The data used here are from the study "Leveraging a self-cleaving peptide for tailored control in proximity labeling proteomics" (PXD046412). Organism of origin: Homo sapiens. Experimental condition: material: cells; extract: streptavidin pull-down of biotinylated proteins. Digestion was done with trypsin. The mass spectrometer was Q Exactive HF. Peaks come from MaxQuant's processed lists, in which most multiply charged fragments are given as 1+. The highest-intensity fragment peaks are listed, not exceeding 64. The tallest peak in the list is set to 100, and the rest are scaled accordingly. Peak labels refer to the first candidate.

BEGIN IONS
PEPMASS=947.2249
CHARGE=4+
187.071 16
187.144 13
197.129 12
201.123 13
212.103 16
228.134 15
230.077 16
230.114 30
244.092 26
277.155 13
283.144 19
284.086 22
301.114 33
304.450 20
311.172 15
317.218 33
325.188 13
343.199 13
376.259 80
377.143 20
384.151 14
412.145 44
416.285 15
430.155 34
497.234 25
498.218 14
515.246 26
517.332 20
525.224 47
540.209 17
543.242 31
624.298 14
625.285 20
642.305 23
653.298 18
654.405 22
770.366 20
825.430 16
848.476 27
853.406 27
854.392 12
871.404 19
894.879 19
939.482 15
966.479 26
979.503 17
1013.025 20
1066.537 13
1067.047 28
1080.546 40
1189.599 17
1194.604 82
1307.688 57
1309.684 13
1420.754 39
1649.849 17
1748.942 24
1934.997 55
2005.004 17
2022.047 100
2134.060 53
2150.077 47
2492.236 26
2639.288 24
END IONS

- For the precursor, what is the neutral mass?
  Result 3784.870 Da; calc: (m/z − 1.00728) × 4.

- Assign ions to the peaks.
  y3 +GLK = 317.218, y4 +V = 416.285, y5 +T = 517.332, y6 +H = 654.405, y8 +GH = 848.476, y9 +M = 979.503, y10 +T = 1080.546, y11 +N = 1194.604, y12 +L = 1307.688, y13 +L = 1420.754, y15 +TQ = 1649.849, y15++ = 825.430, y16 +V = 1748.942, y17++ +E = 939.482, y18 +G = 1934.997, y19 +S = 2022.047, y20 +Q = 2150.077, y23 +DNL = 2492.236, y24 +F = 2639.288, b2 +EG = 187.071, b4 +DQ = 430.155, b5 +I = 543.242, b6 +V = 642.305, b8 +GA = 770.366, b9 +T = 871.404, y19-NH3 = 2005.004, y20-H2O++ = 1066.537, y20-NH3++ = 1067.047, b3-H2O = 284.086, b4-H2O = 412.145, b5-H2O = 525.224, b6-H2O = 624.298, b6-NH3 = 625.285, b9-H2O = 853.406, b9-NH3 = 854.392, b10-H2O = 966.479, a5 = 515.246, internal-VT = 201.123, internal-TQ-H2O = 212.103, internal-NL = 228.134, internal-DN = 230.077, internal-TQ = 230.114, internal-DQ = 244.092, internal-IY = 277.155, internal-GDQ = 301.114, internal-TQL-H2O = 325.188, internal-TQL = 343.199, internal-FDN = 377.143, internal-YFDN = 540.209

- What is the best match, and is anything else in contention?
  EGDQIVGATIYFDNLQSGEVTQLLNTMGHHTVGLK
Certainty: 0.99

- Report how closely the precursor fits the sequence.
  The computed m/z is 947.2255; the error is therefore -0.7 ppm.